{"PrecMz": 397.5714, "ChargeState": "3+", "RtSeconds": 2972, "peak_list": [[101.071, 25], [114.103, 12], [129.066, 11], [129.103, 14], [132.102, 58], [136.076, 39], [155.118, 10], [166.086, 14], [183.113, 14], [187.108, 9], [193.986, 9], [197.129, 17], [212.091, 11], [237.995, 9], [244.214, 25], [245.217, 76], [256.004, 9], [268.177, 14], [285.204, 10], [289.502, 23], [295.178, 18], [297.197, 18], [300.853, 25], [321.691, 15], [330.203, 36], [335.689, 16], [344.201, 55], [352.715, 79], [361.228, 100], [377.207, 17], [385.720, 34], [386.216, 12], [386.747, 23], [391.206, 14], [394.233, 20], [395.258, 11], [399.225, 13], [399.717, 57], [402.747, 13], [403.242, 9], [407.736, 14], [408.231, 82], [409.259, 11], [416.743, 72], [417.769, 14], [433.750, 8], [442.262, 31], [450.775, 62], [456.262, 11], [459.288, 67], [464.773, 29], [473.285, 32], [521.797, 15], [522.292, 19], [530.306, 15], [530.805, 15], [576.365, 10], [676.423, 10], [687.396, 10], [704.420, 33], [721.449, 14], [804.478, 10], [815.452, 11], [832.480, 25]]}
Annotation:
mz,ion
132.10,y1+
285.20,b2+
576.37,b4+
704.42,b5+
352.72,b5++
832.48,b6+
416.74,b6++
473.29,b7++
530.31,b8++
268.18,b2-NH3+
687.40,b5-NH3+
344.20,b5-NH3++
815.45,b6-NH3+
407.74,b6-H2O++
408.23,b6-NH3++
464.77,b7-NH3++
521.80,b8-NH3++
676.42,a5+
101.07,Q immonium
136.08,Y immonium
530.81,b8++ M+1
Proposed peptide: KRKYQQLNL
Reliability: confident, 99%
Calculated mass: 1189.6931 Da | Bonds covered: 6 of 8 | Protein match: Integrin alpha-E (ITGAE, P38570) | Protein positions: 1153-1161 | Species: Homo sapiens

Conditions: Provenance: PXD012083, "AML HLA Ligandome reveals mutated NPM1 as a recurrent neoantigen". In terms of species, the sample is from Homo sapiens. Recorded for this sample: material: peripheral blood mononuclear cells; clinical group: acute myeloid leukemia; extract: HLA-bound peptides (immunoprecipitation). Note that the peptides were measured with no protease digestion. The experiment used HCD for fragmentation.